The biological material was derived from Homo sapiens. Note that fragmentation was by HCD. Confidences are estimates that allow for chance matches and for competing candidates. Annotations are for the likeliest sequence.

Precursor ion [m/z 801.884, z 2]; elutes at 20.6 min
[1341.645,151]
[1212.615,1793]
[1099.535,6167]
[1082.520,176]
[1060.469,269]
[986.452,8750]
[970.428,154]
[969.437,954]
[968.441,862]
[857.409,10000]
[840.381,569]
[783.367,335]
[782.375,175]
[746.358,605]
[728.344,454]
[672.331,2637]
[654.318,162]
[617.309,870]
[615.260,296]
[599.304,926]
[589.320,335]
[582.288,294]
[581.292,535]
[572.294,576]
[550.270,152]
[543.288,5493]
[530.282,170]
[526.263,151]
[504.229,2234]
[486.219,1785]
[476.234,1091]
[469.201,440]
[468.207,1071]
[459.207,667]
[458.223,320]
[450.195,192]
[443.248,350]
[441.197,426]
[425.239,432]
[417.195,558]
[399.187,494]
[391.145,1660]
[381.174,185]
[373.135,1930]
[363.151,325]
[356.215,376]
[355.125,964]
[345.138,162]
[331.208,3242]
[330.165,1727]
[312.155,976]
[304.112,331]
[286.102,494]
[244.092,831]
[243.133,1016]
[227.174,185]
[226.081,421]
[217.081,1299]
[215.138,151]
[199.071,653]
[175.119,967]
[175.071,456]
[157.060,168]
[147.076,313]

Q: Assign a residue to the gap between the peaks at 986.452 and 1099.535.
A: The gap is 113.083, which matches leucine or isoleucine (L/I), residue mass 113.084.

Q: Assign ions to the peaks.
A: 175.12 is y1 +R | 331.21 is y3 +GV | 543.29 is y5 +PD | 672.33 is y6 +E | 857.41 is y8 +GQ | 986.45 is y9 +E | 1099.54 is y10 +L | 550.27 is y10^2 | 1212.62 is y11 +L | 175.07 is b2 +SS | 391.15 is b4 +SE | 504.23 is b5 +L | 617.31 is b6 +L | 746.36 is b7 +E | 1060.47 is b10 +GQE | 526.26 is y5-NH3 | 654.32 is y6-H2O | 782.38 is y7-H2O | 783.37 is y7-NH3 | 840.38 is y8-NH3 | 968.44 is y9-H2O | 157.06 is b2-H2O | 244.09 is b3-H2O | 373.14 is b4-H2O | 486.22 is b5-H2O | 599.30 is b6-H2O | 728.34 is b7-H2O | 147.08 is a2 | 363.15 is a4 | 476.23 is a5 | 589.32 is a6 | 199.07 is int. SE-H2O | 215.14 is int. EL-CO | 217.08 is int. SE | 227.17 is int. LL | 243.13 is int. EL | 286.10 is int. SSE-H2O | 304.11 is int. SSE | 312.16 is int. SEL-H2O | 330.17 is int. SEL | 356.22 is int. ELL | 417.20 is int. SSEL | 443.25 is int. SELL | 969.44 is y9-H2O isotope

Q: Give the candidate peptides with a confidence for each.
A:
1) SSSELLEGQEPDGVR (99%)